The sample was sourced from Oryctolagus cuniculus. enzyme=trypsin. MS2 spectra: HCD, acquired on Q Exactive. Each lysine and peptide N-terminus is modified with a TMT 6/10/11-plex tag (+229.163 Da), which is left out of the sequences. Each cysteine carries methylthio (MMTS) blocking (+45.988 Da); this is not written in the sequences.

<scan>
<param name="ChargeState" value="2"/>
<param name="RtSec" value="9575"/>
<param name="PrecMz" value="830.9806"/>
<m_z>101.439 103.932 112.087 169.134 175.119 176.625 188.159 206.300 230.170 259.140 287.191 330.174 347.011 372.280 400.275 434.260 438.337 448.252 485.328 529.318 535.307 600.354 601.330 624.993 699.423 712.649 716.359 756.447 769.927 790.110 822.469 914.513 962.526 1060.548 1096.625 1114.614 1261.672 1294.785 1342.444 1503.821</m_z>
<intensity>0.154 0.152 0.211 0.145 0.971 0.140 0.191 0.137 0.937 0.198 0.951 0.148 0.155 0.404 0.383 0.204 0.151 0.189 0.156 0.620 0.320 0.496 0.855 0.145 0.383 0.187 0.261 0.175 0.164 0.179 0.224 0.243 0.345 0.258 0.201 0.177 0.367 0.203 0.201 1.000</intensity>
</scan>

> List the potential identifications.
GIEAVGGTLSVTATR (firm)

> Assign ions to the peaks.
m/z 112.087: imm. R-NH3
m/z 175.119: y1
m/z 230.170: cleaved tag
m/z 259.140: y2-NH3
m/z 287.191: b1
m/z 330.174: y3-NH3
m/z 372.280: a2
m/z 400.275: b2
m/z 448.252: y4
m/z 529.318: b3
m/z 600.354: b4
m/z 699.423: b5
m/z 756.447: b6
m/z 914.513: b8
m/z 962.526: y10
m/z 1096.625: b10-H2O
m/z 1261.672: y13

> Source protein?
Cytochrome b-c1 complex subunit 2, mitochondrial (A0A5F9DAK0), residues 102 to 116 (shared; other genes: 2).

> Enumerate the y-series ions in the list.
y1, y4, y10 and y13.

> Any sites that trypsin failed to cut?
None were missed.

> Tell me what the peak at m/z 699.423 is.
m/z 699.423 is identified as b5, representing the first 5 residues (GIEAV), charge 1+.